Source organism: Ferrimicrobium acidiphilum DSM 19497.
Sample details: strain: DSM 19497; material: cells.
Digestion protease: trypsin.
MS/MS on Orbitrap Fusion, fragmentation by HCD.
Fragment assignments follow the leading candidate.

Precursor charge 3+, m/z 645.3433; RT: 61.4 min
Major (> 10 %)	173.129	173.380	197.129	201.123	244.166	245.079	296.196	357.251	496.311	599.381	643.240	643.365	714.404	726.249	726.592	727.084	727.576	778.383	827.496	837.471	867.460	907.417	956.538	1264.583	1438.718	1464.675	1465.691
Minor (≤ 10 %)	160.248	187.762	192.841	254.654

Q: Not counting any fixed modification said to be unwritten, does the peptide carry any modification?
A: No.

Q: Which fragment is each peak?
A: y2 at 244.166, y3 at 357.251, y5 at 599.381, y6 at 714.404, y7 at 827.496, y8 at 956.538, y12 at 1438.718, y15++ at 867.460, b2 at 201.123, b5 at 496.311, b13 at 1464.675, a2 at 173.129, internal-PV at 197.129, internal-DE at 245.079, internal-PVV at 296.196, b13 13C at 1465.691

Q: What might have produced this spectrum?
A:
1) VTPVVYGFDELDELIPK, probability 0.99